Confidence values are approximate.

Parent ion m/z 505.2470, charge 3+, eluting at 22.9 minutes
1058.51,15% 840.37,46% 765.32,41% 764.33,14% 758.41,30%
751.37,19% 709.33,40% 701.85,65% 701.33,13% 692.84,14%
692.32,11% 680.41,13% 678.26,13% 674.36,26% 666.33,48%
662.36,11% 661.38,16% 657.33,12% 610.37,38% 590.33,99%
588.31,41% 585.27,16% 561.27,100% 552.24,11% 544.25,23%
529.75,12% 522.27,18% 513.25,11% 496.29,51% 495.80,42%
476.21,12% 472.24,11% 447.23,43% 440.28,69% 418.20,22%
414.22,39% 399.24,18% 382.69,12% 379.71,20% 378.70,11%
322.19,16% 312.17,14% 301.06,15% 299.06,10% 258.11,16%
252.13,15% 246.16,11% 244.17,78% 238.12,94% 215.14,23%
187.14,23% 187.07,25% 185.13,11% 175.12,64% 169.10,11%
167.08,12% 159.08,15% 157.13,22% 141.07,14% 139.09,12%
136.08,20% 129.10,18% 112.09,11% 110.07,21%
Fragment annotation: H immonium 110.07, R-NH3 immonium 112.09, a(2) 159.08, y(1) 175.12, b(2) 187.07, y(4) 447.23, y(5)-NH3 544.25, y(5) 561.27, y(6)-NH3 657.33, y(6) 674.36, b(8) 709.33, b(9) 840.37
Rank 1: GEGGHSALMINGSQR (prob. 0.90)
Mods: none
Monoisotopic mass: 1512.7103 Da
Mass error: +5.8 ppm
Intensity explained: 25%
Cleavages seen: 6 of 14
Protein's organism: Paracoccus denitrificans
Order not shown by the fragments: G1-E2, G3-L8, G12-Q14
Probable second peptide in the scan: ADAYGLGADR, 2+, precursor 504.74. Ions: b(3) 258.11, y(4) 418.20, y(6) 588.31, y(7) 751.37

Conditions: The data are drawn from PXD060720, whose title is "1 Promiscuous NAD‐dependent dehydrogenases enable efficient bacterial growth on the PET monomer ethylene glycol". Sample origin: Paracoccus denitrificans SD1. Conditions of this sample: material: cells. Cleaved with trypsin. The instrument was Orbitrap Exploris 480, and the fragmentation method was HCD.